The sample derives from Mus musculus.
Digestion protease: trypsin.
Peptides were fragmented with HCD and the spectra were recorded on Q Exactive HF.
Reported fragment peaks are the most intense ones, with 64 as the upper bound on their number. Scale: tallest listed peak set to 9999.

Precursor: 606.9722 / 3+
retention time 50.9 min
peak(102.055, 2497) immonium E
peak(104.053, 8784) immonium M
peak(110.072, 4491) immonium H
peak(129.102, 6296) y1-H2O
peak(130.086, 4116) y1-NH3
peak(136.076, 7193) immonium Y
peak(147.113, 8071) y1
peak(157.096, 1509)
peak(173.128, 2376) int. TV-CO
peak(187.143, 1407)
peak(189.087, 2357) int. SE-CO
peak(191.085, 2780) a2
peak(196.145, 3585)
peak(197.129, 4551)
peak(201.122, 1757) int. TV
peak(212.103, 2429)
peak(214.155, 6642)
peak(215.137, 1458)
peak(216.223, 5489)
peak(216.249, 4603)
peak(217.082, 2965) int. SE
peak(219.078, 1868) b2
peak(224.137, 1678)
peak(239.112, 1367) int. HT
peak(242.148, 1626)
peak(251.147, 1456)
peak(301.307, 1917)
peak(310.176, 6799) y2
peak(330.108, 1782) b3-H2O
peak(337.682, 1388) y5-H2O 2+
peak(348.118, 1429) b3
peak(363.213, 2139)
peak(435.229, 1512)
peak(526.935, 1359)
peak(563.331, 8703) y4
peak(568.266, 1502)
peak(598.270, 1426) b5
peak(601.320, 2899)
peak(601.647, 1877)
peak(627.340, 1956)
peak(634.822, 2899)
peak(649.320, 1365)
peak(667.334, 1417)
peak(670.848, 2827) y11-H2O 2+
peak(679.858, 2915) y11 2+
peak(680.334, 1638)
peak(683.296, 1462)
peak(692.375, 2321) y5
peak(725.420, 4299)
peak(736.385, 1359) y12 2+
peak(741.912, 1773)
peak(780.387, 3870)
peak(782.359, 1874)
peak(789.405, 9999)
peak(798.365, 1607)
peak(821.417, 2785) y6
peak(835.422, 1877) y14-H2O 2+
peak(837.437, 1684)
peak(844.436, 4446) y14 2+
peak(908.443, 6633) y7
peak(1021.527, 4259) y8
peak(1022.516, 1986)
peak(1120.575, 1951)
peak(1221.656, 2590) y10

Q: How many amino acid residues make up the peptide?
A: Residues: 15.

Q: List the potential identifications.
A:
  MSEIHTVLSEEPRYK, 0.99

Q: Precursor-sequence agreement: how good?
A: The error is -1.9 ppm, given a calculated m/z of 606.9733.

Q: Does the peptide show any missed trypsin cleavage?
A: 1 skipped, after R13.

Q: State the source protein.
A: Rho GTPase-activating protein 5 (Arhgap5, P97393), residues 515 to 529.